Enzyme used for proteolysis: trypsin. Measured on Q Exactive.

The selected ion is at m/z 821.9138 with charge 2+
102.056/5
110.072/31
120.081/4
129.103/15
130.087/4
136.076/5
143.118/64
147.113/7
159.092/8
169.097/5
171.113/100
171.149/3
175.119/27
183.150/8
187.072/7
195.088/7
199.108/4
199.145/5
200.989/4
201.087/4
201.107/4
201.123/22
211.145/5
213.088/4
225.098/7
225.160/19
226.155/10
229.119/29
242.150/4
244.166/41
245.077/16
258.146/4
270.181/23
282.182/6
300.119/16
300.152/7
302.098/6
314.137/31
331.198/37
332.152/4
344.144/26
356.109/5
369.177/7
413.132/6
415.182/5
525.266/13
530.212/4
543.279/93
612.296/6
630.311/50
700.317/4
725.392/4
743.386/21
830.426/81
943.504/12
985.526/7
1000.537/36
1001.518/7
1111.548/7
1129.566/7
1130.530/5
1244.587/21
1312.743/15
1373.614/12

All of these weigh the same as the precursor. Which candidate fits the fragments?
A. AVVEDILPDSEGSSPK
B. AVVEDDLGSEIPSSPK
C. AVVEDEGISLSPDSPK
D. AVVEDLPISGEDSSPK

Choice C, AVVEDEGISLSPDSPK.

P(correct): 99%
Fragment matches: imm(E) (102.056) | y1-H2O (129.103) | y1-NH3 (130.087) | a2 (143.118) | y1 (147.113) | b2 (171.113) | internal VV-CO (171.149) | internal EG (187.072) | internal VV (199.145) | internal IS (201.123) | internal PD (213.088) | y2-H2O (226.155) | internal VE (229.119) | y2 (244.166) | internal ED (245.077) | internal GIS (258.146) | b3 (270.181) | internal SPD (300.119) | internal DEG (302.098) | y3 (331.198) | internal VED (344.144) | internal DEGI (415.182) | y5-H2O (525.266) | y5 (543.279) | y6-H2O (612.296) | y6 (630.311) | b7 (700.317) | y7-H2O (725.392) | y7 (743.386) | y8 (830.426) | y9 (943.504) | y10 (1000.537) | y11 (1129.566) | y12 (1244.587)